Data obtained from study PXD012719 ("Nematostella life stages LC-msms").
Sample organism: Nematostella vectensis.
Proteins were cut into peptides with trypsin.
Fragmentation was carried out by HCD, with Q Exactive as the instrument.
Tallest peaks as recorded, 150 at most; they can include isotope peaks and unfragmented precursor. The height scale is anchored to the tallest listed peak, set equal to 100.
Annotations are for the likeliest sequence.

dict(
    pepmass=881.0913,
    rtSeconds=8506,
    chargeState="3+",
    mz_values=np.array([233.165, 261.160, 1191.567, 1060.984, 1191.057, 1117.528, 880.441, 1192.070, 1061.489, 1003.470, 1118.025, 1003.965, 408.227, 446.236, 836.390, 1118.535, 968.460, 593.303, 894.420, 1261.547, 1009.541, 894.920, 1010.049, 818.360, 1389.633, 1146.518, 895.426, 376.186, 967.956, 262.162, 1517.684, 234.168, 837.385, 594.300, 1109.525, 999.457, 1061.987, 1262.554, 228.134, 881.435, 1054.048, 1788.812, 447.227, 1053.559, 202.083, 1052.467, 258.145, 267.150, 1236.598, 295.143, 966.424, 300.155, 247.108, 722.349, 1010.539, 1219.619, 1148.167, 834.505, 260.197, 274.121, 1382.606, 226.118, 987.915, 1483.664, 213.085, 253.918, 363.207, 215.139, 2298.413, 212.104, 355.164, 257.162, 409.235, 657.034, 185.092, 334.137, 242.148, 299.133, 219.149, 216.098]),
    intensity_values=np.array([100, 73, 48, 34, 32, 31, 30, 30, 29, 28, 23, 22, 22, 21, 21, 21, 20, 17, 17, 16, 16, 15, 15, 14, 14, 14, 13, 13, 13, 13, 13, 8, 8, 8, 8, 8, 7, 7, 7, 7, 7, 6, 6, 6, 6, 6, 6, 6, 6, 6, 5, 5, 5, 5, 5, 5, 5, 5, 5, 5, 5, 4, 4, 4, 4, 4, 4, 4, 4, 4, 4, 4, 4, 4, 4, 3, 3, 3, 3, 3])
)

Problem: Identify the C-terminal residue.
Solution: The residue is lysine (K).

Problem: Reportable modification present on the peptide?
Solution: No reportable modification.

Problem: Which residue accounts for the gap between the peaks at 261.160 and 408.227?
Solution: They sit 147.067 apart, and that matches phenylalanine (F) (residue mass 147.068).

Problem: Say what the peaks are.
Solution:
- 446.236: y4
- 593.303: y5
- 722.349: y6
- 836.390: y7
- 999.457: y8
- 1146.518: y9
- 1261.547: y10
- 1389.633: y11
- 1517.684: y12
- 894.420: y15++
- 967.956: y16++
- 1003.470: y17++
- 1060.984: y18++
- 1117.528: y19++
- 1191.057: y20++
- 261.160: b2
- 408.227: b3
- 257.162: y2-H2O
- 258.145: y2-NH3
- 1052.467: y18-NH3++
- 233.165: a2
- 228.134: VQ internal
- 267.150: FF-CO internal
- 295.143: FF internal
- 300.155: LDA internal
- 334.137: DAF internal
- 376.186: FLD internal
- 234.168: a2 iso1
- 262.162: b2 iso1
- 894.920: y15++ iso1
- 895.426: y15++ iso2
- 968.460: y16++ iso1
- 1003.965: y17++ iso1
- 1061.489: y18++ iso1
- 1061.987: y18++ iso2
- 1118.025: y19++ iso1
- 1118.535: y19++ iso2
- 1191.567: y20++ iso1
- 1192.070: y20++ iso2
- 1262.554: y10 iso1

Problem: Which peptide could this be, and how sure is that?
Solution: {"IFFLDAFGNVQKDFYNEFGNQK": 0.90}

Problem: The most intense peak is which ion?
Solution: m/z: 233.165 | Ion: a2 | Description: the first 2 residues (IF), charge 1+, minus CO

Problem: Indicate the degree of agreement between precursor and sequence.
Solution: The deviation from the calculated m/z of 881.0956 is -4.8 ppm.

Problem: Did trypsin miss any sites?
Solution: 1, C-terminal to K12.